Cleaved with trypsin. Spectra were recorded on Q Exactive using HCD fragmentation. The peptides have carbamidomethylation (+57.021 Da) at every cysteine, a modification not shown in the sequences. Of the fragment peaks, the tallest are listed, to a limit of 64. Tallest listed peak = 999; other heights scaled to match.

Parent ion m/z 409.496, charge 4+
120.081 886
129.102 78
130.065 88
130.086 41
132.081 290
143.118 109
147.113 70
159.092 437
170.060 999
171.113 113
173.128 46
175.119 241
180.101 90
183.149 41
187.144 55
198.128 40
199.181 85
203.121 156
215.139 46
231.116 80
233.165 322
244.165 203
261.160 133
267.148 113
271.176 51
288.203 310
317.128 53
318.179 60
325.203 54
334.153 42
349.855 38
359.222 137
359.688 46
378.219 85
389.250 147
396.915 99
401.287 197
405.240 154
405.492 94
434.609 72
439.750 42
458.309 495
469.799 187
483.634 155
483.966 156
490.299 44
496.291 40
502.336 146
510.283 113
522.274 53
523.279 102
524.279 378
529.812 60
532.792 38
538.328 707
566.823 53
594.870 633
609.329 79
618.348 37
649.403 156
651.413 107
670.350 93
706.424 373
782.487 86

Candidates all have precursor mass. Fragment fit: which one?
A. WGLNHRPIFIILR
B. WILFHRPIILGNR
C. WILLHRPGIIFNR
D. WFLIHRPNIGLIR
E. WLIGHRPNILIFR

The answer is D, WFLIHRPNIGLIR. Matched b and y ions: 4 for A, 6 for B, 2 for C, 15 for D and 2 for E.

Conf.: confident
Marked peaks: 120.081 imm(F); 143.118 IG-CO internal; 159.092 imm(W); 171.113 IG internal; 175.119 y1+; 233.165 FL-CO internal; 261.160 FL internal; 271.176 y2-NH3+; 288.203 y2+; 334.153 b2+; 359.222 y9+++; 396.915 y10+++; 401.287 y3+; 405.240 p-NH3++++; 405.492 p-NH3++++ M+1; 434.609 y11+++; 458.309 y4+; 469.799 y8++; 483.634 y12+++; 483.966 y12+++ M+1; 524.279 b8-NH3++; 529.812 y9-NH3++; 532.792 b8++; 538.328 y9++; 594.870 y10++; 609.329 b10-NH3++; 651.413 y11++; 782.487 y7+